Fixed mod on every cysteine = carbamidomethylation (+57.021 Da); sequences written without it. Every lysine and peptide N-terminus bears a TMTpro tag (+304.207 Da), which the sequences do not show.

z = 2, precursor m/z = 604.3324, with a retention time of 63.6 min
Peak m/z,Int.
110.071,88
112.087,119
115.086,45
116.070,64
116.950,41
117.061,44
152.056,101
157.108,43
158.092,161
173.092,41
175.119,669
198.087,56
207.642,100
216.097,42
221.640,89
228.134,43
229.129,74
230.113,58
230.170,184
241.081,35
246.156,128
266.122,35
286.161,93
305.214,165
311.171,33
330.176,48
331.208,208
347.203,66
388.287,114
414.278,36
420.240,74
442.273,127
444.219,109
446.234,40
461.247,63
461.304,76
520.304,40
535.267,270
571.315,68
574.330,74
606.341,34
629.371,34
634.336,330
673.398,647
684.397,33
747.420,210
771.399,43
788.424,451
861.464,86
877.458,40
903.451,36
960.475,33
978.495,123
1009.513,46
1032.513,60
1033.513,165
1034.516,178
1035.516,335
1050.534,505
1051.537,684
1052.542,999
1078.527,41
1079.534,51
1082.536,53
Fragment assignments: 175.119 (y1+ +R), 246.156 (y2+ +A), 347.203 (y3+ +T), 461.247 (y4+ +N), 574.330 (y5+ +L), 673.398 (y6+ +V), 788.424 (y7+ +D), 420.240 (b1+ +D), 535.267 (b2+ +D), 634.336 (b3+ +V), 747.420 (b4+ +L), 861.464 (b5+ +N), 157.108 (y1-H2O+), 158.092 (y1-NH3+), 229.129 (y2-NH3+), 330.176 (y3-NH3+), 444.219 (y4-NH3+), 771.399 (y7-NH3+), 606.341 (a3+), 112.087 (imm. R-NH3), 305.214 (tag ion)
Ranking: {"DDVLNTAR": 0.99}
Formula: C44[13C]7H87N13[15N]2O18
Mass error: -2.2 ppm
Intensity explained: 42%
Cleavages seen: 7 of 7
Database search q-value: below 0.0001

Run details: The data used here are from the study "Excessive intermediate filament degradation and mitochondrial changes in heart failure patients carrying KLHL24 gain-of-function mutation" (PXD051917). The sample derives from Homo sapiens. Digestion protease: trypsin. Acquisition: HCD on Orbitrap Exploris 480.